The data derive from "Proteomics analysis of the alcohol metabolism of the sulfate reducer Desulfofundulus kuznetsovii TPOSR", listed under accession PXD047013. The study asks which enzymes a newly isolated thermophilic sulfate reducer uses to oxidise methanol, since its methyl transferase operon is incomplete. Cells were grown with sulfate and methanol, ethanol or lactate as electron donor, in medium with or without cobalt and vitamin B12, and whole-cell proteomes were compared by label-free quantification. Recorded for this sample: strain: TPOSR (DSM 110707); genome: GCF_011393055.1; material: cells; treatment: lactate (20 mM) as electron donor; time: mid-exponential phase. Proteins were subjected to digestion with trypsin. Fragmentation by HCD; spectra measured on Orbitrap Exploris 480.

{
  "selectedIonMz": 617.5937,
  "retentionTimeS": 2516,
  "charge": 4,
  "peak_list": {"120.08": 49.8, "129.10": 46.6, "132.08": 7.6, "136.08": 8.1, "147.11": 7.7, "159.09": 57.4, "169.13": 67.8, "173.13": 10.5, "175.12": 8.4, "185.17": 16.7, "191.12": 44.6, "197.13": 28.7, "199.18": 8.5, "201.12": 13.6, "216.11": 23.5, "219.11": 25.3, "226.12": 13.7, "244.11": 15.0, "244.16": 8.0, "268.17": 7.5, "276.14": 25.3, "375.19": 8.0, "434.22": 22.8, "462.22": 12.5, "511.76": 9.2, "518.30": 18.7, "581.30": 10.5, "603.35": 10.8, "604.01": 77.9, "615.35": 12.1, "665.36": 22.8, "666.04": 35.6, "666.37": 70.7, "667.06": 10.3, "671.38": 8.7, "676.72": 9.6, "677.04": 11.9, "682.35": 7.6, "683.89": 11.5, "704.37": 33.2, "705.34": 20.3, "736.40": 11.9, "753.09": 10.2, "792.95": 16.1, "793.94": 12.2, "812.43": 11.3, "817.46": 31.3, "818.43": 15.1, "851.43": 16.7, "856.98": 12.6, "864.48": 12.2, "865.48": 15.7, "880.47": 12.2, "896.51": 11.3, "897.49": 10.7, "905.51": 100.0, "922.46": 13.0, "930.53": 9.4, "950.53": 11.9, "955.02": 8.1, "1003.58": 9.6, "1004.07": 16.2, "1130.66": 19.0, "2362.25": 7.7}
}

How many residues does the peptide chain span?
It has 22 residues.

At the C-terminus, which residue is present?
Lysine (K)

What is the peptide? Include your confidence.
AFGWPVPQFAHVSLILGQDRTK - fairly high

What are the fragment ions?
905.51 [y(16)++], 604.01 [y(16)+++], 169.13 [internal-PV-CO], 159.09 [W immonium], 120.08 [F immonium], 129.10 [y(1)-H2O], 191.12 [a(2)], 704.37 [y(6)], 817.46 [y(7)], 197.13 [internal-PV], 219.11 [b(2)], 276.14 [b(3)], 216.11 [internal-GW-CO], 434.22 [a(4)], 1130.66 [y(10)], 1004.07 [y(18)++ isotope], 792.95 [y(14)++], 244.11 [internal-GW], 226.12 [internal-PQ], 201.12 [internal-SL], 856.98 [y(15)++], 462.22 [b(4)], 683.89 [y(12)++], 896.51 [y(16)-H2O++], 173.13 [internal-SL-CO], 1003.58 [y(18)++], 930.53 [y(8)], 147.11 [y(1)]
Looks chimeric with: LYGAGQDLLADAFSGNIK/3 at m/z 618.32, with 518.30 [y(5)], 665.36 [y(6)], 736.40 [y(7)], 851.43 [y(8)], 922.46 [y(9)]